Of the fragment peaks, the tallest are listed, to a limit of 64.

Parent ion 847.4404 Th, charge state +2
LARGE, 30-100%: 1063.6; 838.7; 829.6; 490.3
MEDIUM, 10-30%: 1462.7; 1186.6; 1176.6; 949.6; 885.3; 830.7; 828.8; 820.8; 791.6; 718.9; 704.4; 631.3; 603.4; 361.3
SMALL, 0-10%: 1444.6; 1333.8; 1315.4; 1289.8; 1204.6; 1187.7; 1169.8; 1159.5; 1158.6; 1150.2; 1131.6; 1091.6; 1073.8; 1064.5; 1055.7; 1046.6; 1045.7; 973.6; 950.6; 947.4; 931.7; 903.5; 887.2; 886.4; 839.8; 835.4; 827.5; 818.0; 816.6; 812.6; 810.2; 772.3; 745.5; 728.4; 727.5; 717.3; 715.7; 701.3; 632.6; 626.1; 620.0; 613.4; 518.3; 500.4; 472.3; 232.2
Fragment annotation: {"y2": 232.2, "y3": 361.3, "y4-H2O": 472.3, "y4": 490.3, "b5-H2O": 500.4, "b5": 518.3, "y5": 603.4, "b6-H2O": 613.4, "b6": 631.3, "y6": 704.4, "y13²⁺": 718.9, "b7-H2O": 727.5, "b7-NH3": 728.4, "b7": 745.5, "y7": 791.6, "b8-NH3": 829.6, "b8-NH3 isotope": 830.7, "precursor-H2O²⁺": 838.7, "b9": 903.5, "y9": 949.6, "y9 isotope": 950.6, "b10-NH3": 973.6, "y10-H2O": 1045.7, "y10-NH3": 1046.6, "y10": 1063.6, "y10 isotope": 1064.5, "b11-H2O": 1073.8, "b11": 1091.6, "y11-H2O": 1158.6, "y11": 1176.6, "b12-H2O": 1186.6, "b12": 1204.6, "y12": 1289.8, "b13": 1333.8, "b14": 1462.7}
Peptide: TGVFLLNTGSTIEEGR (99%)
Elemental formula: C73H120N20O26
Calculated mass: 1692.8683 Da
Mass error: -1.2 ppm
Explained intensity: 79%
Bond coverage: 11 of 15
Stretches of unproven order: T1-V3, T8-G9, G15-R16

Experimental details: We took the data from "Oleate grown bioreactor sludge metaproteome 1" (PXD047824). Recorded for this sample: organism: bioreactor sludge microbial community; material: anaerobic bioreactor sludge; treatment: oleate (C18:1); medium: oleate; extract: SDS-PAGE gel fraction, trypsin digest; method: nanoLC-MS/MS, LTQ-Orbitrap. Protein cleavage by trypsin. Method used for fragmentation: CID. The fragment scans are low resolution (about ±0.5 m/z).